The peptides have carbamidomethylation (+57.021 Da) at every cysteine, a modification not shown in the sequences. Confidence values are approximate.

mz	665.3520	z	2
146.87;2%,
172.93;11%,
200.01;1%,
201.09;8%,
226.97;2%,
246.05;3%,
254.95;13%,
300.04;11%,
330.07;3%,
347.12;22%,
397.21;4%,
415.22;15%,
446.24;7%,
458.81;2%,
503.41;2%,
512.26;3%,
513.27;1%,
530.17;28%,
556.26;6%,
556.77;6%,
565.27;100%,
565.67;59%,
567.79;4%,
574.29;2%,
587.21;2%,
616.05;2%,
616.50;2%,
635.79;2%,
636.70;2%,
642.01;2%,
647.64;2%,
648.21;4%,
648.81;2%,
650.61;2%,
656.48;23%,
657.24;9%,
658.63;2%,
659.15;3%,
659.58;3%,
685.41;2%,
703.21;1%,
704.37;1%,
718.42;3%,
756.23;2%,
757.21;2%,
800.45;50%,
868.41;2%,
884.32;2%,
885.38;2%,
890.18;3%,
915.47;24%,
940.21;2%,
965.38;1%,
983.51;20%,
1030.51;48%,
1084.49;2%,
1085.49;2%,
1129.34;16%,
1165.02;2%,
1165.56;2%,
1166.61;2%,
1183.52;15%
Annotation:
y(2) +VK 246.05
y(3) +T 347.12
y(4) +V 446.24
y(5) +Q 574.29
y(7) +PE 800.45
y(8) +D 915.47
y(9) +D 1030.51
y(10) +V 1129.34
y(10)++ 565.27
b(2) +SL 201.09
b(3) +V 300.04
b(4) +D 415.22
b(5) +D 530.17
b(8) +PEQ 884.32
b(9) +V 983.51
b(10) +T 1084.49
b(11) +V 1183.52
y(3)-NH3 330.07
b(4)-H2O 397.21
b(5)-H2O 512.26
b(9)-H2O 965.38
b(11)-H2O 1165.56
parent-H2O++ 656.48
b(5)-H2O 13C 513.27
ID: SLVDDPEQVTVK
Estimated probability: 0.99
Modifications: none
Molecular formula: C57H96N14O22
Theoretical neutral mass: 1328.6824 Da
Precursor mass error: +5.3 ppm
From protein: RNA-binding protein KhpA (khpA, S7TDB5)
Protein's organism: Desulfococcus multivorans
Observed mass: 1328.689 Da
Order not fixed by the main ion series: S1-L2, P6-E7

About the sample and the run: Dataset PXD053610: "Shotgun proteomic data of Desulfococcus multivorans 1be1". In terms of species, the sample is from Desulfococcus multivorans DSM 2059. Proteogenomic study of how Desulfobacteraceae sulfate-reducing bacteria achieve nutritional versatility. Desulfococcus multivorans 1be1 was grown on many single substrates (17 conditions), and whole-cell soluble proteomes from three biological replicates per substrate were profiled by shotgun LC-MS/MS to find substrate-specific and constitutive proteins. Sample conditions: strain: 1be1 (DSM 2059); material: cells; extract: whole-cell lysate, tryptic digest (soluble proteins, shotgun). The peptides result from digestion with trypsin. Instrument: Bruker Daltonics amaZon series. Fragments were measured at unit resolution, so match them within 0.5 m/z.